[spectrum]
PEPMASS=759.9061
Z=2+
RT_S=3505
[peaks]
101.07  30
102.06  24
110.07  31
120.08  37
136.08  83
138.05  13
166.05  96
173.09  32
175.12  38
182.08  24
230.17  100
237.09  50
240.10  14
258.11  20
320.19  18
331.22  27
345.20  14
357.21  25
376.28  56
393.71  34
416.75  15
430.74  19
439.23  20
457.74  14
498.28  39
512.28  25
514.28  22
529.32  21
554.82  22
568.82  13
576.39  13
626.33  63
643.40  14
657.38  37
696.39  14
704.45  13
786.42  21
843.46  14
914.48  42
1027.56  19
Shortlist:
1) (tmt)-TPTQEQLLAAAM(ox) 99%
Modified residues: a TMT 6/10/11-plex tag on the N-terminus and oxidation on M12 | Chemical formula: C62[13C]4H112N15[15N]O22S | Calculated mass: 1517.7962 Da | Matched intensity: 41% | Protein match: Adipocyte enhancer-binding protein 1 (AEBP1, Q8IUX7) | Position in protein: 778-789 | Taxon: Homo sapiens | Neutral mass: 1517.798 Da | Termini: one end was not made by the enzyme | Residues the ladder does not order: P2-T3, L8-A10
Assignments: 230.17 = cleaved tag, 166.05 = y1, 237.09 = y2, 914.48 = b6, 657.38 = b4, 173.09 = y2-64, 101.07 = immonium Q, 331.22 = b1, 102.06 = immonium E, 786.42 = b5, 529.32 = b3, 1027.56 = b7

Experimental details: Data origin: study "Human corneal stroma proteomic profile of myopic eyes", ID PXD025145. The sample analysed here came from Homo sapiens. The sample: run type: fraction series; material: corneal stroma tissue (surgical lenticule); clinical group: myopia; tmt channels: low myopia (3 pools) and high myopia (3 pools); fraction: fraction 5. The digest was prepared with trypsin. Acquired on Q Exactive with HCD.